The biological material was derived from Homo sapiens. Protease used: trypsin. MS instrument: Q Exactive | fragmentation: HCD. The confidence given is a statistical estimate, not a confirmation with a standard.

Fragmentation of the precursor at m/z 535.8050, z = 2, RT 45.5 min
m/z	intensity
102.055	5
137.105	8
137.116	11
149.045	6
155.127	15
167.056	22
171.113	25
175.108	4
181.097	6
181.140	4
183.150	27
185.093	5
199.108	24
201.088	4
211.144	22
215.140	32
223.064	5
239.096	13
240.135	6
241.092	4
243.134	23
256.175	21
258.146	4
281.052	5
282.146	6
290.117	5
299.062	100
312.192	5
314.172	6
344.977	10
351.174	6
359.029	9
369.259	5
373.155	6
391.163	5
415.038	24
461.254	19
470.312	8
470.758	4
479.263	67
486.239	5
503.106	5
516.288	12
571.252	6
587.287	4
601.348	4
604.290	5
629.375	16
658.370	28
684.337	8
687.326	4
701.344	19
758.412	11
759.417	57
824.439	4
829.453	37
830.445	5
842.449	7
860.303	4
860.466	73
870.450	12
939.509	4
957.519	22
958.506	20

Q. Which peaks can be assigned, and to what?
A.
| m/z | ion |
|---|---|
| 155.127 | y1 |
| 256.175 | y2 |
| 369.259 | y3 |
| 470.312 | y4 |
| 601.348 | y5 |
| 658.370 | y6 |
| 759.417 | y7 |
| 860.466 | y8 |
| 957.519 | y9 |
| 479.263 | y9^2 |
| 211.144 | b2 |
| 312.192 | b3 |
| 137.116 | y1-H2O |
| 842.449 | y8-H2O |
| 939.509 | y9-H2O |
| 684.337 | b7-H2O |
| 183.150 | a2 |
| 290.117 | int. TGM |
| 391.163 | int. TTGM |

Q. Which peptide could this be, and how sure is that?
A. LPTTGMTITK(+8)
Match confidence: 99%
Other possibilities: none found

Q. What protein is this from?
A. Rho guanine nucleotide exchange factor 7 (ARHGEF7, Q14155), residues 526 to 535.

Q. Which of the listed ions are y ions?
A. y1, y2, y3, y4, y5, y6, y7, y8 and y9.

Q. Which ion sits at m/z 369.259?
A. Ion: y3. m/z: 369.259. Corresponds to the last 3 residues (ITK), charge 1+.

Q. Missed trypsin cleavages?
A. Zero.